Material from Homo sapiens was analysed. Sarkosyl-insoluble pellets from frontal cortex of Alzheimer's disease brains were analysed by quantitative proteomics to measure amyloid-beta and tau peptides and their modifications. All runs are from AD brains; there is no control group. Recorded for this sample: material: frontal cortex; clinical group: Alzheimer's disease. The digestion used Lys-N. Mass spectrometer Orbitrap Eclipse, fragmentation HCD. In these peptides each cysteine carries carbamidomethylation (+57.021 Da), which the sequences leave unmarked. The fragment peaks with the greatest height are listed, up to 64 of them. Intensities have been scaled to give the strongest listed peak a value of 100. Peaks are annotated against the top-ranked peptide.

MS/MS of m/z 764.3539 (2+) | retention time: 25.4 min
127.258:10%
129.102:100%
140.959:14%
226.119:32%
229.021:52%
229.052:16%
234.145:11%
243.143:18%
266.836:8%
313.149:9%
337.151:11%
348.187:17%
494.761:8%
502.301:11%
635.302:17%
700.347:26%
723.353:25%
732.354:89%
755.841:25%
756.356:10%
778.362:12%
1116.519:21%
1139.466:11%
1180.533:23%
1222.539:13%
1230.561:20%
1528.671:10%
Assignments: 234.145 y2+, 348.187 y3+, 635.302 y6+, 1139.466 y10+, 502.301 b4+, 1180.533 b10+, 1116.519 b10-CH4SO+, 1230.561 b11-CH4SO+, 732.354 p-CH4SO++, 755.841 p-NH3++
Leading candidate: KLM[Oxidation]IEM[Oxidation]DGTENKS
Est. probability: 0.90
Mods: oxidation on M3 and oxidation on M6
Monoisotopic mass: 1526.6956 Da
Precursor mass error: -1.6 ppm
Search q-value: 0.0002
Protein match: Alpha-enolase (ENO1, P06733)
Position in protein: 92-104
Protein's organism: Homo sapiens